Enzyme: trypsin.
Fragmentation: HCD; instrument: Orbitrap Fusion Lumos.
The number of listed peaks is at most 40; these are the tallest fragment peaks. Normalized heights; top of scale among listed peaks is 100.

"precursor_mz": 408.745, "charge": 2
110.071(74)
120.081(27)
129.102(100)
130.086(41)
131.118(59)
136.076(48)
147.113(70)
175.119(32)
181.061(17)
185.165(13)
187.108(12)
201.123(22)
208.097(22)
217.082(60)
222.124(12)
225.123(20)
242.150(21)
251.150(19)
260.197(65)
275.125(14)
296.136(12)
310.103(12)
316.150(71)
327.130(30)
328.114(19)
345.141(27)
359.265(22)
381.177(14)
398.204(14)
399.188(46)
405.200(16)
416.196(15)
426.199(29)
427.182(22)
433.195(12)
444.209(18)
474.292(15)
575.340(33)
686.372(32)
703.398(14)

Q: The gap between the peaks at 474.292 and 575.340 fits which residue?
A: The residue matching the gap of 101.048 is threonine (T), residue mass 101.048.

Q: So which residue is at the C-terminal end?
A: K = lysine.

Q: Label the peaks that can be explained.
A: 147.113: y(1); 260.197: y(2); 359.265: y(3); 474.292: y(4); 575.340: y(5); 703.398: y(6); 242.150: b(2); 129.102: y(1)-H2O; 130.086: y(1)-NH3; 686.372: y(6)-NH3; 225.123: b(2)-NH3; 316.150: int TDV; 327.130: int QTD-H2O; 345.141: int QTD; 444.209: int QTDV

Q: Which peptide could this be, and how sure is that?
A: LQTDVIK
How sure: very strong, 99%
Competing matches: none found

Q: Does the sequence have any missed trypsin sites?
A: The peptide contains none.

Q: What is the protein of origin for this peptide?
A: Basement membrane-specific heparan sulfate proteoglycan core protein (O3P69_003490, A0AAW0UMJ9), residues 769 to 775.